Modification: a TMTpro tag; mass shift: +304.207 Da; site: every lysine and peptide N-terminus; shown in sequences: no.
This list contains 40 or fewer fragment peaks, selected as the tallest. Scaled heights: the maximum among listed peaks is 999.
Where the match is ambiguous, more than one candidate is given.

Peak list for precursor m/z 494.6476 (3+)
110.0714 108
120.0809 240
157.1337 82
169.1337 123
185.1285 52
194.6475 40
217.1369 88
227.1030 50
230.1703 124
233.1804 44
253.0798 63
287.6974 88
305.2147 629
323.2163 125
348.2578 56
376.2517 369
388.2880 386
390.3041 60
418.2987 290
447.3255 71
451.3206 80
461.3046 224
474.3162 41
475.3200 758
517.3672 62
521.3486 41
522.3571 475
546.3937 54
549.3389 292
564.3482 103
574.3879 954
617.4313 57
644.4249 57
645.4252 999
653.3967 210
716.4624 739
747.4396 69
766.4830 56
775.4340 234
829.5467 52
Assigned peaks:
522.3571  y2 +KA
653.3967  y3 +M
766.4830  y4 +L
376.2517  b1 +A
475.3200  b2 +V
574.3879  b3 +V
645.4252  b4 +A
716.4624  b5 +A
829.5467  b6 +L
348.2578  a1
447.3255  a2
546.3937  a3
617.4313  a4
157.1337  int(AL-CO)
185.1285  int(AL)
564.3482  int(MK)
305.2147  cleaved tag
Candidate sequences: {"AVVAALMKA": "99%"}
Formula: C55[13C]14H122N12[15N]4O16S
Precursor mass error: -5.8 ppm
Bond coverage: 7 of 8
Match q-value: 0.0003
Source protein: Signal recognition particle receptor subunit alpha (SRPRA, P08240)

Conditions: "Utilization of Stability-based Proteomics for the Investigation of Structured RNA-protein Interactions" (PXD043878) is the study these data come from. The sample under study is from Homo sapiens. Conditions of this sample: strain: LNCaP; material: nuclear lysate. Cleaved with trypsin. Mass spectrometer: Orbitrap Exploris 480. Fragmentation method: HCD.